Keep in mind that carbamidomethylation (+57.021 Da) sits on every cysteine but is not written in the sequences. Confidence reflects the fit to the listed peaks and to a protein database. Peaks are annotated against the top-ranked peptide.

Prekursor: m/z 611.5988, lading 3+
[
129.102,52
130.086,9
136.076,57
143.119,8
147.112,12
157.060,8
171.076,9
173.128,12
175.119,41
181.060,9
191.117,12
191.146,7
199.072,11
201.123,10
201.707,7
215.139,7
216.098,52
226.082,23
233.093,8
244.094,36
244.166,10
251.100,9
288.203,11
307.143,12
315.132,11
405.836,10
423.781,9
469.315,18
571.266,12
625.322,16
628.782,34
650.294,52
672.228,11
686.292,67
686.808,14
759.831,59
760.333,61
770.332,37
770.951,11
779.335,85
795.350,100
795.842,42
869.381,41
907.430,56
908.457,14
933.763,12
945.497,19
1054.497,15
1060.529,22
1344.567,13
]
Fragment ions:
| m/z | ion |
|---|---|
| 175.119 | y1 +R |
| 650.294 | y5 |
| 779.335 | y6 +E |
| 907.430 | y7 +K |
| 1054.497 | y8 +F |
| 571.266 | y9²⁺ +S |
| 628.782 | y10²⁺ +D |
| 686.292 | y11²⁺ +D |
| 759.831 | y12²⁺ +F |
| 795.350 | y13²⁺ +A |
| 244.094 | b2 +NE |
| 315.132 | b3 +A |
| 226.082 | b2-H2O |
| 216.098 | a2 |
| 760.333 | y12²⁺ isotope |
Plausible peptides: {"NEAFDDSFKESEMQR": "almost certain"}
Error: +3.4 ppm
Matched intensity: 55%
Cleavages seen: 10 of 14
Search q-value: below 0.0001
Source protein: Nesprin-2 (Syne2, Q6ZWQ0)
Residues: 3099-3113
Protein's organism: Mus musculus

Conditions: The biological material was derived from Mus musculus. Ten commonly used mouse syngeneic tumor models were characterised by proteomics, alongside genomics and transcriptomics, to compare them with human tumors for immuno-oncology model selection. Cells grown in vitro and tumors grown in immunocompetent strain-matched mice were split into membrane-enriched and soluble fractions. These runs are membrane fractions, one per model. Conditions of this sample: strain: LLCsr; tumor type: lung cancer; extract: membrane-enriched fraction. The digestion used trypsin. Spectra were acquired by HCD fragmentation; the instrument was Q Exactive.